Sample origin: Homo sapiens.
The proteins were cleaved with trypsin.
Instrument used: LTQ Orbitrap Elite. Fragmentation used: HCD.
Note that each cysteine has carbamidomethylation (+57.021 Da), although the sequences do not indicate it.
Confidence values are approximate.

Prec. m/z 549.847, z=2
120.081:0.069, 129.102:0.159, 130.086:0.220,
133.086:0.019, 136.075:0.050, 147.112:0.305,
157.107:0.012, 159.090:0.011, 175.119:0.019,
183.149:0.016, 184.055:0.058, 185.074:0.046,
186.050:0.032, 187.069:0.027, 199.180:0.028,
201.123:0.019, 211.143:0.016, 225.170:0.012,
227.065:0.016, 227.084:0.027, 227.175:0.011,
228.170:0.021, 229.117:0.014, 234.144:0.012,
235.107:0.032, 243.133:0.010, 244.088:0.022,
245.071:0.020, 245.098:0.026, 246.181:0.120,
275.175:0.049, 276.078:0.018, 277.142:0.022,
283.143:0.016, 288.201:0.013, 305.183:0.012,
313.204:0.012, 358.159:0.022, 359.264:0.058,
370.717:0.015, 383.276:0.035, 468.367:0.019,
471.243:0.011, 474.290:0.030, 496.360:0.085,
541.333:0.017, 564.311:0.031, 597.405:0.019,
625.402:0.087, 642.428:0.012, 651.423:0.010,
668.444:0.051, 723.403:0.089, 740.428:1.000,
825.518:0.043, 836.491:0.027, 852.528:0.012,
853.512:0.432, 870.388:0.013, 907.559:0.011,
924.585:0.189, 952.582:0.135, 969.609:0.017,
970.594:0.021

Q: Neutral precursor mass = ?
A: (m/z − 1.00728) × 2 = 1097.679 Da.

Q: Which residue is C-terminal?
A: Lysine, written K.

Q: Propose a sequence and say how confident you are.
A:
1. RLLLEDLVK 0.99

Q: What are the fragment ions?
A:
147.11 y1
246.18 y2
359.26 y3
474.29 y4
383.28 b3
496.36 b4
625.40 b5
313.20 b5(2+)
740.43 b6
370.72 b6(2+)
853.51 b7
952.58 b8
129.10 y1-H2O
130.09 y1-NH3
228.17 y2-H2O
723.40 b6-NH3
836.49 b7-NH3
468.37 a4
597.41 a5
825.52 a7
924.59 a8
541.33 p-NH3(2+)
199.18 internal LL-CO
201.12 internal DL-CO
227.18 internal LL
229.12 internal DL
243.13 internal LE
358.16 internal LED
471.24 internal LLED

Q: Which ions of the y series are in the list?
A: y1, y2, y3 and y4.